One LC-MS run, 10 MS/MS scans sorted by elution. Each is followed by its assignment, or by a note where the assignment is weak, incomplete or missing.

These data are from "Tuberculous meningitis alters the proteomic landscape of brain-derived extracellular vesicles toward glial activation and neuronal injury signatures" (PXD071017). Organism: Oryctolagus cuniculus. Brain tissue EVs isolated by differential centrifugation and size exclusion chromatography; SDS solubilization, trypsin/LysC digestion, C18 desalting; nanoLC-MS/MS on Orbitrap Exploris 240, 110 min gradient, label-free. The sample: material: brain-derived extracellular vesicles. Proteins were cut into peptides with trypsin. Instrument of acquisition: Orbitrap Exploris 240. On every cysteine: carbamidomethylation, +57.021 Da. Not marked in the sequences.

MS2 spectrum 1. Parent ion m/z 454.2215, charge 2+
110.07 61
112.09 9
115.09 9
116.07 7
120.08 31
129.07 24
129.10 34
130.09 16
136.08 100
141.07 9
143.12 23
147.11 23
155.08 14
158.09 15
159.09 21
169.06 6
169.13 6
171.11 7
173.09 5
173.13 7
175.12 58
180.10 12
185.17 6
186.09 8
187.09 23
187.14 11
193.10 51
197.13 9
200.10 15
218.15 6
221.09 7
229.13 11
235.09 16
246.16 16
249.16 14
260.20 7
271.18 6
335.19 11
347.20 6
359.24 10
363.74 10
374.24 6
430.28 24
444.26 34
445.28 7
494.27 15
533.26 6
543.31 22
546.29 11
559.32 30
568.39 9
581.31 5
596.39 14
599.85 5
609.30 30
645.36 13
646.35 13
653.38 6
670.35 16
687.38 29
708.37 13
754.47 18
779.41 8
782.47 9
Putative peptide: MMVGN(deam)NLK [leaning]; or MMVGNN(deam)LK [doubtful]
Observed mass: 906.428 Da
Peak identities under the best match:
129.10,y1-H2O
130.09,y1-NH3
147.11,y1
235.09,a2
260.20,y2
374.24,y3
546.29,y5
645.36,y6

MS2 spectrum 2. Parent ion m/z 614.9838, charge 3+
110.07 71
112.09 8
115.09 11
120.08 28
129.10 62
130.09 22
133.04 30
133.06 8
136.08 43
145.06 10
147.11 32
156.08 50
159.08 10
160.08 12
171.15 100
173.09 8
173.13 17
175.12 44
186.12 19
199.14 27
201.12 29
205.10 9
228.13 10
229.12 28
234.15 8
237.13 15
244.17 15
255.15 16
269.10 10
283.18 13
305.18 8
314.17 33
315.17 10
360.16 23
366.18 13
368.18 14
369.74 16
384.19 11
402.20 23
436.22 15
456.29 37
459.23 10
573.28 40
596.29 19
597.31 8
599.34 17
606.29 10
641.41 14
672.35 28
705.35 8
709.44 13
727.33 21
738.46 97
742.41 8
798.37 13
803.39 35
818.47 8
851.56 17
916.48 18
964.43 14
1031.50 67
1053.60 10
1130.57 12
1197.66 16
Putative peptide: LSCN(deam)GLGSSDLPGKPLAR [fairly confident]
Calculated mass: 1841.9305 Da; Observed mass: 1841.930 Da
Peak identities:
112.09,imm(R-NH3)
133.04,imm(C(cam))
173.13,a2
175.12,y1
201.12,b2
228.13,int GLG
283.18,int PGK
369.74,y7 2+
456.29,y4
599.34,y12 2+
641.41,y6
738.46,y7
851.56,y8
1053.60,y10
1197.66,y12

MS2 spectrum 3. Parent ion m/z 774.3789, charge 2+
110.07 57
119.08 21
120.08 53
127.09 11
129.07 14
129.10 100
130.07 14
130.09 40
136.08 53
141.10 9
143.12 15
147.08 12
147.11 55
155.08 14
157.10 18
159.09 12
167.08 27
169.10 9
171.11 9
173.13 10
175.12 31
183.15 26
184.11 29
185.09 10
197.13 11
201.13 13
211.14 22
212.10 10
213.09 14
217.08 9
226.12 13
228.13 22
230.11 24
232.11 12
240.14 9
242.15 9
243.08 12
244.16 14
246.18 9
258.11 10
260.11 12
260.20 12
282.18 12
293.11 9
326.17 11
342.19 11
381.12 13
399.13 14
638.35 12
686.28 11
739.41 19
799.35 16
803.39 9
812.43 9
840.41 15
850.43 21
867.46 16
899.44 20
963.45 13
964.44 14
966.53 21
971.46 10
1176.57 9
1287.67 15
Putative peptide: QMSSFVQTGSTFVK via the M+1 peak [confident]
Calculated mass: 1545.7497 Da; Observed mass: 1546.743 Da (M+1 peak)
Peak identities:
120.08,imm(F)
129.10,y1-H2O
130.09,y1-NH3
147.11,y1
232.11,a2
243.08,b2-NH3
246.18,y2
260.11,b2
638.35,y6
739.41,y7
850.43,y8-NH3
867.46,y8
966.53,y9
1287.67,y12

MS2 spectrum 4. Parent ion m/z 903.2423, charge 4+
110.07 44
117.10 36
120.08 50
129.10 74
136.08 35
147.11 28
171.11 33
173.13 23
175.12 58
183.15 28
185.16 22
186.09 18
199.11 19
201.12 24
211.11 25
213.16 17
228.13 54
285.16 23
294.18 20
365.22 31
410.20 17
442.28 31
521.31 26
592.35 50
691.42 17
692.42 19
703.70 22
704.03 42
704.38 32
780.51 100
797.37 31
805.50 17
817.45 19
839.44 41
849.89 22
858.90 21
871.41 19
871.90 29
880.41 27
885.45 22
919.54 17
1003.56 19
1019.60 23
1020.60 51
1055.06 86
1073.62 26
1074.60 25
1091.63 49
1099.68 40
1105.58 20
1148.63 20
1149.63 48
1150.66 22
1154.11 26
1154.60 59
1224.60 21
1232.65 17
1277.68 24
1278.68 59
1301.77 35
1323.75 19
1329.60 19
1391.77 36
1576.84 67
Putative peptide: VTGVQLLHATAPLPTPCNLSDVSHGYVPIKPGLR via the M+2 peak [fairly confident]
Calculated mass: 3606.9345 Da; Observed mass: 3608.940 Da (M+2 peak)
Peak identities:
110.07,imm(H)
136.08,imm(Y)
173.13,a2
175.12,y1
201.12,b2
285.16,int GVQ
442.28,y4
703.70,y19 3+
704.03,y19 3+ 13C
780.51,y7
919.54,b9
1003.56,b10-NH3
1020.60,b10
1055.06,y19 2+
1073.62,b11-H2O
1074.60,b11-NH3
1091.63,b11
1099.68,y10
1105.58,y20 2+
1154.11,y21 2+
1301.77,b13
1323.75,y12

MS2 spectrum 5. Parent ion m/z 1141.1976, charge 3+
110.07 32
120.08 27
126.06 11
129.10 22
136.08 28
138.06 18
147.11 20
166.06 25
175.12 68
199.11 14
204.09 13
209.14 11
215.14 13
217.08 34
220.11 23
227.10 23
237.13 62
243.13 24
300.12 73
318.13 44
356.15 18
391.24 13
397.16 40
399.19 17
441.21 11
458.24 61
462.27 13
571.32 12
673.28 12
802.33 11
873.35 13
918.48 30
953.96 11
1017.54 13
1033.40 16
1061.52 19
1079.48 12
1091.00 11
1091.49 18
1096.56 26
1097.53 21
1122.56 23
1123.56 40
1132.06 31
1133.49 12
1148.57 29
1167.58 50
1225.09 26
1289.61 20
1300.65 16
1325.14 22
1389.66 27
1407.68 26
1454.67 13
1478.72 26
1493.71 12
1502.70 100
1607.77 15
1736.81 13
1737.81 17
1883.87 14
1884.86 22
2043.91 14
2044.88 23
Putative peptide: TDTVPEEAEDAAATISATETLSEEEQEELRR via the M+1 peak [fairly confident]
Calculated mass: 3419.5700 Da; Observed mass: 3420.571 Da (M+1 peak)
Peak identities:
175.12,y1
217.08,b2
300.12,b3-H2O
318.13,b3
356.15,int PEE
399.19,b4-H2O
953.96,y16 2+
1132.06,y20 2+
1167.58,y21 2+
1225.09,y22 2+
1289.61,y23 2+
1325.14,y24 2+
1389.66,y25 2+
1493.71,y27-H2O 2+
1502.70,y27 2+
1884.86,b19-H2O

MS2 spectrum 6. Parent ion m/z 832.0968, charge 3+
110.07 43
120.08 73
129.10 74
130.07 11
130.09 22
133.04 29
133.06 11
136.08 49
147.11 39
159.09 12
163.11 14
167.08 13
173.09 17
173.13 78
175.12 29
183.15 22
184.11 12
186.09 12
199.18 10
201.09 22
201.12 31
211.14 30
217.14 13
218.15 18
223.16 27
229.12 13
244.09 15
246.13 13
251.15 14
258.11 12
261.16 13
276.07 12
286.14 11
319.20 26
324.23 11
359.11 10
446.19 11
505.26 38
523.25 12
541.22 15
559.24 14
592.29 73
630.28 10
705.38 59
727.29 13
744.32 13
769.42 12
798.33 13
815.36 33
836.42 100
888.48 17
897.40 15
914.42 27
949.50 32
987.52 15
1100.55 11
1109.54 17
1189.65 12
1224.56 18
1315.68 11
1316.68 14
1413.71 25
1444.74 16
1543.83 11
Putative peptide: QMGFPLIYVEAEQVEDDRLLK via the M+1 peak [tentative]
Observed mass: 2493.269 Da (M+1 peak)
Peak identities:
120.08,imm(F)
129.10,y1-H2O
130.09,y1-NH3
136.08,imm(Y)
147.11,y1
446.19,b4-H2O
769.42,b7-H2O
888.48,y7
1315.68,y11
1316.68,y11 13C
1444.74,y12

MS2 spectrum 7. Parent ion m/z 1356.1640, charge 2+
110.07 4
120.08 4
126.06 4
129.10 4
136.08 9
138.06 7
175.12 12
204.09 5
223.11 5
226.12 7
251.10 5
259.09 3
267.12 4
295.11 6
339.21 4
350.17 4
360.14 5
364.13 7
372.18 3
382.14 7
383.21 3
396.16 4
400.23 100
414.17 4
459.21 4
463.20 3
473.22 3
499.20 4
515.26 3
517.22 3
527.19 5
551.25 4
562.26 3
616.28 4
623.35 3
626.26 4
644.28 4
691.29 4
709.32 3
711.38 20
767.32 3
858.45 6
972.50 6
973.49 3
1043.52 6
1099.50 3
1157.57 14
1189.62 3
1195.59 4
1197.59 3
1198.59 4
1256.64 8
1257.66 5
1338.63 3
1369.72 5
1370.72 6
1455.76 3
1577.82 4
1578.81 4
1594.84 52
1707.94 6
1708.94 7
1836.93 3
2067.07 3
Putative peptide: MYSYVTEELPQLVNANFPVDPQR via the M+1 peak [confident]
Calculated mass: 2709.3109 Da; Observed mass: 2710.313 Da (M+1 peak)
Peak identities:
120.08,imm(F)
136.08,imm(Y)
175.12,y1
223.11,int YS-CO
226.12,int PQ
251.10,int YS
259.09,int EE
267.12,a2
295.11,b2
339.21,int LPQ
350.17,int SYV
360.14,int TEE
364.13,b3-H2O
382.14,b3
383.21,y3-NH3
396.16,int YSY-H2O
400.23,y3
414.17,int YSY
459.21,int VTEE
473.22,int TEEL
515.26,y4
527.19,b4-H2O
616.28,a5
626.26,b5-H2O
644.28,b5
711.38,y6
858.45,y7
972.50,y8
1043.52,y9
1157.57,y10
1256.64,y11
1369.72,y12
1370.72,y12 13C
1577.82,y14-NH3
1594.84,y14
1707.94,y15
1708.94,y15 13C
2067.07,y18

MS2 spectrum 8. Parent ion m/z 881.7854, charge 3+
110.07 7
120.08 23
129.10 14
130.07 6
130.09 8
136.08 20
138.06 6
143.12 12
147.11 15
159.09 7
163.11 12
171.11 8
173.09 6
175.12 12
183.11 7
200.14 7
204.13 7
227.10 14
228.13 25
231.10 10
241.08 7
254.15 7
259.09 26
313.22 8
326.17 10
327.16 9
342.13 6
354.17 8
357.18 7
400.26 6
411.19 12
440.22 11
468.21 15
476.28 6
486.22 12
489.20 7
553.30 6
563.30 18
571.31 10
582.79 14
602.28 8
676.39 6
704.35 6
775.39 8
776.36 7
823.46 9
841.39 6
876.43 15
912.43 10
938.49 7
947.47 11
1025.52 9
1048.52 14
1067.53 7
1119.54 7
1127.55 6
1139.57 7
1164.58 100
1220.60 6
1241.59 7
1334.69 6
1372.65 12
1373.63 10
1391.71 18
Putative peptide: LNPEVTLEGDAIVATATATAEEEGIK via the M+1 peak [fairly confident]
Calculated mass: 2641.3334 Da; Observed mass: 2642.334 Da (M+1 peak)
Peak identities:
129.10,y1-H2O
130.09,y1-NH3
147.11,y1
200.14,a2
228.13,b2
326.17,int PEV
357.18,int GDAI
440.22,int NPEV
553.30,b5
704.35,y6
775.39,y7
876.43,y8
947.47,y9
1048.52,y10
1139.57,b11
1220.60,y12
1334.69,b13-NH3

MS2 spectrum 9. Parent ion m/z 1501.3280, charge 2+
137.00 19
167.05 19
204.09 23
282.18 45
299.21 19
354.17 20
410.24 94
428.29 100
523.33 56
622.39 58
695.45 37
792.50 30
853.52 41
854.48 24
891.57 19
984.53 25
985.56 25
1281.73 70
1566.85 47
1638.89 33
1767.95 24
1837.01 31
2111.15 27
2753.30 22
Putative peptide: GLVPLAQIVSWAQAGVEPSIMGTGPIPAIK via the M+1 peak [fairly confident]
Calculated mass: 2999.6518 Da; Observed mass: 3000.641 Da (M+1 peak)
Peak identities:
282.18,int PLA
410.24,int PLAQ
428.29,y4
523.33,int PLAQI
622.39,int PLAQIV
695.45,y7
792.50,b8
853.52,y9
891.57,b9
1281.73,y13
1566.85,y16
1837.01,y19

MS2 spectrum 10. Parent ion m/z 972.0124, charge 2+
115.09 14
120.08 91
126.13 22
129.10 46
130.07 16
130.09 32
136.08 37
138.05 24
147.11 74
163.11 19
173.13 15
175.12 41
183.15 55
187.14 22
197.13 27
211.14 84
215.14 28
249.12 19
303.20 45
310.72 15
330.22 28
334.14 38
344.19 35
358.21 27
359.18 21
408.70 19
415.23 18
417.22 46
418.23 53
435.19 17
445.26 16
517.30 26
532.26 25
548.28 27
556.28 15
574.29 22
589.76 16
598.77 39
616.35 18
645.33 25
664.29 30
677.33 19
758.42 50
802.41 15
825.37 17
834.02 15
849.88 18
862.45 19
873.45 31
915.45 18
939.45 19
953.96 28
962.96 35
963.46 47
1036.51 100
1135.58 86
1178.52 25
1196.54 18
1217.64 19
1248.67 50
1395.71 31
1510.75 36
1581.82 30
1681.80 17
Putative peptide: ITFADFLVYN(deam)ILDQNR [fairly confident]
Calculated mass: 1941.9836 Da; Observed mass: 1942.010 Da
Peak identities:
120.08,imm(F)
136.08,imm(Y)
175.12,y1
187.14,a2
197.13,b2-H2O
215.14,b2
249.12,int TF
334.14,int FAD
344.19,b3-H2O
415.23,b4-H2O
417.22,y3
435.19,int TFAD
532.26,y4
548.28,b5
645.33,y5
677.33,b6-H2O
758.42,y6
873.45,y7
915.45,y15 2+
1036.51,y8
1135.58,y9
1248.67,y10
1395.71,y11
1510.75,y12
1581.82,y13